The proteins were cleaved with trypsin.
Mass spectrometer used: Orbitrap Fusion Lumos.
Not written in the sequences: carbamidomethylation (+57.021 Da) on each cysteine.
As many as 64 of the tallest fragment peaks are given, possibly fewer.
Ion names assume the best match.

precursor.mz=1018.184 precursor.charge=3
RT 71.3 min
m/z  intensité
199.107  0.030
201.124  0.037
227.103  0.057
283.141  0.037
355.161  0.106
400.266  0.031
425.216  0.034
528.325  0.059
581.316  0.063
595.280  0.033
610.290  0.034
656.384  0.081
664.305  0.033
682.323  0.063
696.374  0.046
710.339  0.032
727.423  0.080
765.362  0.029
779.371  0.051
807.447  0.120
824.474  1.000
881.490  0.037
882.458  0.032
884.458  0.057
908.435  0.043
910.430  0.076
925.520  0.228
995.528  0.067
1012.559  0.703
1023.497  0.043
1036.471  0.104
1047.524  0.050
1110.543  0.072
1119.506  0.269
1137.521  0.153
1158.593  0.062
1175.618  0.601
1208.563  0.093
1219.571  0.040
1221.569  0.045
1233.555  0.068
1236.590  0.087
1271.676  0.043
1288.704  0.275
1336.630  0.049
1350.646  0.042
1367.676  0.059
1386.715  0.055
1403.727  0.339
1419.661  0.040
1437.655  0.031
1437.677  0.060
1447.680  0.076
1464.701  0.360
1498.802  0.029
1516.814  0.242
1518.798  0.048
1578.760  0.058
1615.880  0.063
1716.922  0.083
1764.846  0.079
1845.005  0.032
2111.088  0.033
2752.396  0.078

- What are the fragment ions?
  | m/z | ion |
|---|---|
| 400.266 | y3 +RPK |
| 528.325 | y4 +Q |
| 656.384 | y5 +Q |
| 727.423 | y6 +A |
| 824.474 | y7 +P |
| 925.520 | y8 +T |
| 1012.559 | y9 +S |
| 1175.618 | y10 +Y |
| 1288.704 | y11 +L |
| 1403.727 | y12 +D |
| 1516.814 | y13 +L |
| 1615.880 | y14 +V |
| 1716.922 | y15 +T |
| 1845.005 | y16 +Q |
| 2111.088 | y18 +HE |
| 2752.396 | y24 |
| 1208.563 | b11 |
| 1437.655 | b13 +QT |
| 1764.846 | b16 +VLD |
| 807.447 | y7-NH3 |
| 995.528 | y9-NH3 |
| 1158.593 | y10-NH3 |
| 1271.676 | y11-NH3 |
| 1386.715 | y12-NH3 |
| 1498.802 | y13-H2O |
| 283.141 | b3-H2O |
| 1419.661 | b13-H2O |
| 199.107 | int. TP |
| 201.124 | int. SL |
| 227.103 | int. PE |
| 355.161 | int. PEQ |
| 425.216 | int. SLSH |
| 581.316 | int. PAQQR |

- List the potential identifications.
  * VSNPEQSLSHEQTVLDLYSTPAQQRPK	firm

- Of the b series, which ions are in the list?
  b11, b13 and b16.

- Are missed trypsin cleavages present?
  Zero missed sites.